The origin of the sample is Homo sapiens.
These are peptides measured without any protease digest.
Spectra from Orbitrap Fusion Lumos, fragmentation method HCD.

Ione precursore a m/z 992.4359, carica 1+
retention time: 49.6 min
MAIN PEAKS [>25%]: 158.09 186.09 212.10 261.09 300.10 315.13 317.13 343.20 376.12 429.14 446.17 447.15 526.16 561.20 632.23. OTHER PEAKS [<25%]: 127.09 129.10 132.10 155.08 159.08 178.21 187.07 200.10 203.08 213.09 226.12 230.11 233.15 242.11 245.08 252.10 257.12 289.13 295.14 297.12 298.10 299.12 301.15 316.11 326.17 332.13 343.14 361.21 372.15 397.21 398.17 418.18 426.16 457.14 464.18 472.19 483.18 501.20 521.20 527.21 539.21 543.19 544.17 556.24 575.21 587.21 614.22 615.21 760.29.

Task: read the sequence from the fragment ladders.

The uncharged mass of the precursor at m/z 992.4359 (1+) is 991.429 Da.

y series, C-terminal end first, starting from the mass of water plus a proton (19.018):
y1 132.10: +113.08 = L/I
y2 233.15: +101.05 = T
y3 361.21: +128.06 = Q
From the final y ion to the whole peptide (MH+): 631.23 = an open gap

b series, read from the N-terminus, starting from a proton (1.007):
b2 186.09: +185.08 = a mass that would fit A + N, or G + Q
b3 317.13: +131.04 = M
b4 446.17: +129.04 = E
b5 561.20: +115.03 = D
b6 632.23: +71.03 = A
b7 760.29: +128.06 = Q
Gap between the last b ion and the whole peptide (MH+, less water): 214.14 = a mass that would fit L/I + T

Partial sequence: [185.08]MEDAQTL. L stands for leucine or isoleucine, which have the same mass.

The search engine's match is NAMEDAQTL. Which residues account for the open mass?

NA accounts for the 185.08 gap (calc. 185.080).
Calculated mass 991.428 Da; observed 991.429 Da.

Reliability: high
Marked peaks:
- b3, 317.13
- internal-MED, 376.12
- b2, 186.09
- internal-AMED, 447.15
- b5, 561.20
- b6, 632.23
- a2, 158.09
- internal-DAQ, 315.13
- b4, 446.17
- y3-H2O, 343.20
- b4-NH3, 429.14
- internal-EDA-H2O, 298.10
- b6-NH3, 615.21
- y1, 132.10
- b6-H2O, 614.22
- internal-AQT, 301.15
- b5-H2O, 543.19
- b7, 760.29
- b5-NH3, 544.17
- internal-AME, 332.13
- y2, 233.15
- internal-EDA, 316.11
- a4, 418.18
- a3, 289.13
- y3, 361.21